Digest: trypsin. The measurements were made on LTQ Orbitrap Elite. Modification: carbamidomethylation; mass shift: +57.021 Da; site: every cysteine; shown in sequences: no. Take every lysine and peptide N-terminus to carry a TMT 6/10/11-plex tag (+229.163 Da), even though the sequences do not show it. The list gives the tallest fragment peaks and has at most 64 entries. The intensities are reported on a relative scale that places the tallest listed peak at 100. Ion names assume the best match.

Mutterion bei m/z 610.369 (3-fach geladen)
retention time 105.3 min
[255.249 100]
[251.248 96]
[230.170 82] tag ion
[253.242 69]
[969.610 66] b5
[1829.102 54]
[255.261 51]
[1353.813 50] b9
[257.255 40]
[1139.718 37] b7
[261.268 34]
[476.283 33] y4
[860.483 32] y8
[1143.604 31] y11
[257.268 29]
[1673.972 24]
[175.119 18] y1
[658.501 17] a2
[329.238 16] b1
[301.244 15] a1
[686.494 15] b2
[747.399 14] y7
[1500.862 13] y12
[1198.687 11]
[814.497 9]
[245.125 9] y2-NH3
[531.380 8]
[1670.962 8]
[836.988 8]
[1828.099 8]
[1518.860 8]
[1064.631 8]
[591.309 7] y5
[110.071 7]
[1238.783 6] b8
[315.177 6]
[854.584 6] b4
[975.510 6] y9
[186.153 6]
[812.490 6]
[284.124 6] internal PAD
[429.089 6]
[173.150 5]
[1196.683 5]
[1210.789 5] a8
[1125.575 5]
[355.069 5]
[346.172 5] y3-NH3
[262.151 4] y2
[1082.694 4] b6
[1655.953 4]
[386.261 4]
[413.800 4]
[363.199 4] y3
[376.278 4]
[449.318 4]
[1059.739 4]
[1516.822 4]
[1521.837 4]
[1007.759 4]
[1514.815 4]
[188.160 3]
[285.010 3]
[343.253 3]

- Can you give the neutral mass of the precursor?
  It is 1828.085 Da, since (m/z − 1.00728) × 3 gives that value.

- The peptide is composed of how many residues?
  The peptide is 13 residues long.

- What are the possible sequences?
  1. VKPADLGVDLTSR (firm, 99%)

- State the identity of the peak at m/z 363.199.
  The annotation at m/z 363.199 is y3, which stands for the last 3 residues (TSR), charge 1+.

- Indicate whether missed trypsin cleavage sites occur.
  Missed cleavages: none.

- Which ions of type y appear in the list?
  y1, y2, y3, y4, y5, y7, y8, y9, y11 and y12.